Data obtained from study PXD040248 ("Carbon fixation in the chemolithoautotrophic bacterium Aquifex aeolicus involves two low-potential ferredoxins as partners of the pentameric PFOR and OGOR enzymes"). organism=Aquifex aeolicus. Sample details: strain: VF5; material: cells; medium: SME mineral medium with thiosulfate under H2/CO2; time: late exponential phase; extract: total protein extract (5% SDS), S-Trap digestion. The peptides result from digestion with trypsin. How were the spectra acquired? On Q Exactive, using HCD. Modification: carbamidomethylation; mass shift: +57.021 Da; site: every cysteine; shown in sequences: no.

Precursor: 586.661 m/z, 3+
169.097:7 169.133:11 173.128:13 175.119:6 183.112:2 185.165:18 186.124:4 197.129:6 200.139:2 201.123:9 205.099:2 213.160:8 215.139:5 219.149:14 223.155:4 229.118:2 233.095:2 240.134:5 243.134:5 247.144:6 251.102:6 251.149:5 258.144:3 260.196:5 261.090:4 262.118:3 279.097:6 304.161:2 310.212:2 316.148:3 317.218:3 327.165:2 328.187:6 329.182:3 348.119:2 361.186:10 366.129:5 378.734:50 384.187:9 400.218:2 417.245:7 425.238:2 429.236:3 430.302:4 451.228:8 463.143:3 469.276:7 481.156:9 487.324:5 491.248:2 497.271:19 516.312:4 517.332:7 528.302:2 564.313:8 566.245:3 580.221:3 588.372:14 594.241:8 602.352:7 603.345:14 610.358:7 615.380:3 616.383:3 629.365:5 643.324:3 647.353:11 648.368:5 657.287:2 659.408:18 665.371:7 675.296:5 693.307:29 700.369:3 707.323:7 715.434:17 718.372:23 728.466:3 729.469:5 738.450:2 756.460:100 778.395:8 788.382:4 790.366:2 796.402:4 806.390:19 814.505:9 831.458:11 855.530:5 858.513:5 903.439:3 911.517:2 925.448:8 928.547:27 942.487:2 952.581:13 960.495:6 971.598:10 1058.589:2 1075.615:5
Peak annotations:
- 260.196: y2 +IK
- 430.302: y4 +GI
- 517.332: y5 +S
- 588.372: y6 +A
- 659.408: y7 +A
- 756.460: y8 +P
- 378.734: y8++
- 855.530: y9 +V
- 952.581: y10 +P
- 213.160: b2 +IV
- 328.187: b3 +D
- 491.248: b4 +Y
- 693.307: b6 +SD
- 806.390: b7 +L
- 903.439: b8 +P
- 738.450: y8-H2O
- 675.296: b6-H2O
- 788.382: b7-H2O
- 185.165: a2
- 778.395: a7
- 240.134: PAA internal
- 258.144: SGI internal
- 310.212: LPV internal
- 316.148: SDL internal
- 327.165: PAAS internal
- 329.182: ASGI internal
- 348.119: DYS-H2O internal
- 366.129: DYS internal
- 384.187: PAASG internal
- 425.238: DLPV internal
- 481.156: DYSD internal
- 497.271: PAASGI internal
ID: IVDYSDLPVPAASGIIK
Chance of being right: 99%
Modifications: none; Theoretical neutral mass: 1756.9611 Da; Intensity explained: 48%; Bonds covered: 12 of 16; Source protein: N(4)-bis(aminopropyl)spermidine synthase (bpsA, O67635); Location: 40-56; Protein's organism: Aquifex aeolicus; Observed mass: 1756.961 Da
Apparently also in the isolation window: HIEAITMEIDSVIER [z=3] - y1 175.119, b2 251.149, y2 304.161, y3 417.245, b4 451.228, y4 516.312, b5 564.313, y5 603.345, y6 718.372, b7 796.402, y7 831.458, b8 925.448, y8 960.495